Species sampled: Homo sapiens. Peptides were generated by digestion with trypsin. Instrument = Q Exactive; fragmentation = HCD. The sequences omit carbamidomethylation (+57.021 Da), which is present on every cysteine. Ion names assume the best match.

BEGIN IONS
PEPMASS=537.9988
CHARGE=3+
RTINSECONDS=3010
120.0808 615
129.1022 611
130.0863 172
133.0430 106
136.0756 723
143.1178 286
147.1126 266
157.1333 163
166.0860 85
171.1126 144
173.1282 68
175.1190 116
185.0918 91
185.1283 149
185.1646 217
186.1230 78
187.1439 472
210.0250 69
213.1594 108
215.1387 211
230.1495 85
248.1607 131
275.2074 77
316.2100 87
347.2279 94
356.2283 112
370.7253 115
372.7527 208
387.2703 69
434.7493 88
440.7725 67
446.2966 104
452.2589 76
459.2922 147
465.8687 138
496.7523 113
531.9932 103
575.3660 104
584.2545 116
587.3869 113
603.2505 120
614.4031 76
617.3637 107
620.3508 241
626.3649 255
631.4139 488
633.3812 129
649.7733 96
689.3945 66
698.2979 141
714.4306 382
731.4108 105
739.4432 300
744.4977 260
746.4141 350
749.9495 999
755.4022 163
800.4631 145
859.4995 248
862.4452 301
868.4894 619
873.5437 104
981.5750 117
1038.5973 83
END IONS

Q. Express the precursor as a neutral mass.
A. That works out to 1610.975 Da: (m/z − 1.00728) × 3.

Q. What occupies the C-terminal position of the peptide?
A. The residue is lysine (K).

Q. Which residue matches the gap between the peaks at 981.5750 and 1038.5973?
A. The residue matching the gap of 57.0223 is glycine (G), residue mass 57.0215.

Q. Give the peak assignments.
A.
147.1126 y1
248.1607 y2
347.2279 y3
446.2966 y4
631.4139 y6
316.2100 y6(2+)
744.4977 y7
372.7527 y7(2+)
873.5437 y8
714.4306 y13(2+)
749.9495 y14(2+)
185.1283 b2
626.3649 b6
739.4432 b7
868.4894 b8
434.7493 b8(2+)
981.5750 b9
1038.5973 b10
633.3812 b12(2+)
129.1022 y1-H2O
130.0863 y1-NH3
230.1495 y2-H2O
215.1387 y4-NH3(2+)
157.1333 a2
531.9932 precursor-H2O(3+)
143.1178 int. LG-CO
171.1126 int. LG
186.1230 int. GK

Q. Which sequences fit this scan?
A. IADRLGLELGKVVTK - secure

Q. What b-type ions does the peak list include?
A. b2, b6, b7, b8, b9, b10 and b12.

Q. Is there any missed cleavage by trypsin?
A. Missed after R4 and K11; count 2.